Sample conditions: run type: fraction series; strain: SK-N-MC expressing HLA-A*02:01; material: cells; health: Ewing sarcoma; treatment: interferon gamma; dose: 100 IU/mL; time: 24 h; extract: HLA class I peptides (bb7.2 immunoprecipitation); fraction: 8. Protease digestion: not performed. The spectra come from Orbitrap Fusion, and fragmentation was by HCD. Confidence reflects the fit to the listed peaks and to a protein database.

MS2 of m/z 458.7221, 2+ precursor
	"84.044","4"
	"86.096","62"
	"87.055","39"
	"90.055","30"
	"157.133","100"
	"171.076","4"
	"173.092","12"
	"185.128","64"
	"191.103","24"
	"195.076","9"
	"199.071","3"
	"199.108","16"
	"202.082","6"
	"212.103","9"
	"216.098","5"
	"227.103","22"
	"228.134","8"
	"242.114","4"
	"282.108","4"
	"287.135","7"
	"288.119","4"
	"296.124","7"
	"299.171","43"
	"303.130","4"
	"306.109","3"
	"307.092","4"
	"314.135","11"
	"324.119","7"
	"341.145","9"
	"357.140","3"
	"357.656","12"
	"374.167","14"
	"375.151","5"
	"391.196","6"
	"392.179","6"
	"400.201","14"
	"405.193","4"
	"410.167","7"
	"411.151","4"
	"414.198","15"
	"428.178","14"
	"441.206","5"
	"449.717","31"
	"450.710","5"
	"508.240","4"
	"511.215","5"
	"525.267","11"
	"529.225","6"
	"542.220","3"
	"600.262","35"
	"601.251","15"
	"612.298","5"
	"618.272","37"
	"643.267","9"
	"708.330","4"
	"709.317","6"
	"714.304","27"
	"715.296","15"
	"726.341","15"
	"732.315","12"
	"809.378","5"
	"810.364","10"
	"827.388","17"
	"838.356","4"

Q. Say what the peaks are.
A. 90.055: y1 +A, 191.103: y2 +T, 392.179: y4 +SN, 618.272: y6 +PE, 732.315: y7 +N, 185.128: b2 +AL, 299.171: b3 +N, 525.267: b5 +PE, 612.298: b6 +S, 726.341: b7 +N, 827.388: b8 +T, 173.092: y2-H2O, 287.135: y3-H2O, 288.119: y3-NH3, 374.167: y4-H2O, 375.151: y4-NH3, 600.262: y6-H2O, 601.251: y6-NH3, 714.304: y7-H2O, 715.296: y7-NH3, 508.240: b5-NH3, 708.330: b7-H2O, 709.317: b7-NH3, 809.378: b8-H2O, 810.364: b8-NH3, 157.133: a2, 449.717: precursor-H2O++, 199.108: int. PE-CO, 202.082: int. SN, 212.103: int. NP, 216.098: int. NT, 227.103: int. PE, 228.134: int. LN, 296.124: int. PES-H2O, 303.130: int. SNT, 314.135: int. PES, 341.145: int. NPE, 428.178: int. NPES, 529.225: int. PESNT, 84.044: imm. E-H2O, 86.096: imm. L/I, 87.055: imm. N

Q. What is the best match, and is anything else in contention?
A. ALNPESNTA 0.99

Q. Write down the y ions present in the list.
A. y1, y2, y4, y6 and y7.